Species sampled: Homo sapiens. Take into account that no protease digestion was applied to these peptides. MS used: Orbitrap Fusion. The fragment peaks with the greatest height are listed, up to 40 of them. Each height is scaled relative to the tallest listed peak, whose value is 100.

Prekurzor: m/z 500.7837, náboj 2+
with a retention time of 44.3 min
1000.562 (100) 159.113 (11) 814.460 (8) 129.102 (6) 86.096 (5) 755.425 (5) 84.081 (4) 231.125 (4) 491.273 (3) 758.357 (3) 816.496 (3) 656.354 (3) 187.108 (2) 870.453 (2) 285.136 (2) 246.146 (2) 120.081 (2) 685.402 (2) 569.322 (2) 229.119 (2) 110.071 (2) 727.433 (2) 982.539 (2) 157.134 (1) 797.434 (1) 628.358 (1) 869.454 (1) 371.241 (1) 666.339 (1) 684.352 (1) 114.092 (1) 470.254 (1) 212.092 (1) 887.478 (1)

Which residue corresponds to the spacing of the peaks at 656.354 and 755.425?
Delta = 99.071; match: valine (V) (residue mass 99.068).

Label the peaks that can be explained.
84.081 [imm K-NH3]; 86.096 [imm L/I]; 110.071 [imm H]; 114.092 [y(1)-H2O]; 120.081 [imm F]; 159.113 [a(2)]; 187.108 [b(2)]; 229.119 [y(2)-NH3]; 246.146 [y(2)]; 470.254 [int. GKHF]; 491.273 [b(5)-H2O]; 628.358 [a(6)]; 656.354 [b(6)]; 755.425 [b(7)]; 797.434 [y(7)-NH3]; 814.460 [y(7)]; 1000.562 [prec]

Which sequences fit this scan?
* SVGKHFVNL 99%

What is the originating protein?
2-oxoglutarate and iron-dependent oxygenase domain-containing protein 3 (OGFOD3, Q6PK18), residues 153 to 161.

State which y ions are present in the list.
y2 and y7.

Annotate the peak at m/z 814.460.
m/z 814.460 is assigned as y(7), that is, the last 7 residues (GKHFVNL), charge 1+.

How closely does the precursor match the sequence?
Computed m/z 500.7824, giving +2.7 ppm error.